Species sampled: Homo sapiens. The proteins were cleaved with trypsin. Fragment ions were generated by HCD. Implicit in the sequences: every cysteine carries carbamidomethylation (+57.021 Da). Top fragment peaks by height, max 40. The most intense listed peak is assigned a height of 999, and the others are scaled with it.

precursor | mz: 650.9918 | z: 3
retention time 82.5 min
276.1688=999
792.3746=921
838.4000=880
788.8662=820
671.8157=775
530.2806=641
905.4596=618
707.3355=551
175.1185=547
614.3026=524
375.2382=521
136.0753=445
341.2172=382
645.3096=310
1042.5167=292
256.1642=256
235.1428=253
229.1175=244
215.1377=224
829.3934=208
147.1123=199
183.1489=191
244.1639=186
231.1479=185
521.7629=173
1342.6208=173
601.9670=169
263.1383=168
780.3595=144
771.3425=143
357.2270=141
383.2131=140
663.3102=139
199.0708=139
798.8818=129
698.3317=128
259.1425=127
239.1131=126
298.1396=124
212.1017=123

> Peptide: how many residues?
Peptide length = 16 residues.

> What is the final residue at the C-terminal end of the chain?
It is arginine (R).

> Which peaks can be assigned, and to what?
136.08 Imm-Y, 175.12 y1, 235.14 VY-CO internal, 259.14 b2-NH3, 263.14 VY internal, 276.17 b2, 357.23 b3-H2O, 375.24 b3, 383.21 y3, 521.76 y8(2+), 530.28 y4, 601.97 y15(3+), 614.30 y10(2+), 645.31 y5, 671.82 y11(2+), 698.33 y12-H2O(2+), 707.34 y12(2+), 780.36 y13-NH3(2+), 788.87 y13(2+), 792.37 y6, 829.39 y14-H2O(2+), 838.40 y14(2+), 905.46 y7, 1042.52 y8, 1342.62 y11

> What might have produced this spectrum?
FKVYAN[Deamidated]GQHLFDFAHR
Assignment confidence: 0.99
Alternative assignments: none found